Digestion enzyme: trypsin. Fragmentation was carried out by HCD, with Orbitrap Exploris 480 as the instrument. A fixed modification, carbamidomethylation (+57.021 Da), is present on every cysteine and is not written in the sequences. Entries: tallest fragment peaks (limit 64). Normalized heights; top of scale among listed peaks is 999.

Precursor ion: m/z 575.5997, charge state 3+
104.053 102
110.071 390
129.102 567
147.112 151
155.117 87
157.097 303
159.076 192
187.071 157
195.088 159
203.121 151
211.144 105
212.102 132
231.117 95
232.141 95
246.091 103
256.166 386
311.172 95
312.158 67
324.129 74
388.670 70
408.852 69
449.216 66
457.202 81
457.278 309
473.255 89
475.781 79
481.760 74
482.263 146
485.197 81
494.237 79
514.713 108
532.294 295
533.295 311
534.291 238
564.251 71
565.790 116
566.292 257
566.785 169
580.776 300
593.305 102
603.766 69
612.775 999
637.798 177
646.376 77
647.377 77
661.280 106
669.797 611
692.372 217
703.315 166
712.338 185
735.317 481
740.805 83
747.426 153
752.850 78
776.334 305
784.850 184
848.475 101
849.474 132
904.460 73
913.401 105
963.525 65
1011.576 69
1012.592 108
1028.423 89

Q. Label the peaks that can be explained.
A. 232.141: y(2)+ +GR, 776.334: y(8)+, 388.670: y(8)++, 913.401: y(9)+ +H, 457.202: y(9)++, 1028.423: y(10)+ +D, 514.713: y(10)++, 564.251: y(11)++ +V, 612.775: y(12)++ +P, 669.797: y(13)++ +N, 735.317: y(14)++ +M, 784.850: y(15)++ +V, 157.097: b(2)+ +GV, 256.166: b(3)+ +V, 661.280: y(7)-H2O+, 712.338: y(8)-CH4SO+, 580.776: y(12)-CH4SO++, 603.766: y(12)-H2O++, 637.798: y(13)-CH4SO++, 703.315: y(14)-CH4SO++, 752.850: y(15)-CH4SO++, 129.102: a(2)+, 159.076: GE-CO internal, 187.071: GE internal, 203.121: VM-CO internal, 212.102: NP internal, 231.117: VM internal, 246.091: MN internal, 311.172: NPV internal, 312.158: PVD internal, 449.216: PVDH internal, 104.053: immonium M, 110.071: immonium H

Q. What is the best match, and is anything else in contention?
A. GVVMNPVDHPM(+15.99)GGGEGR [0.99]

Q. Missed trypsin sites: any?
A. None present.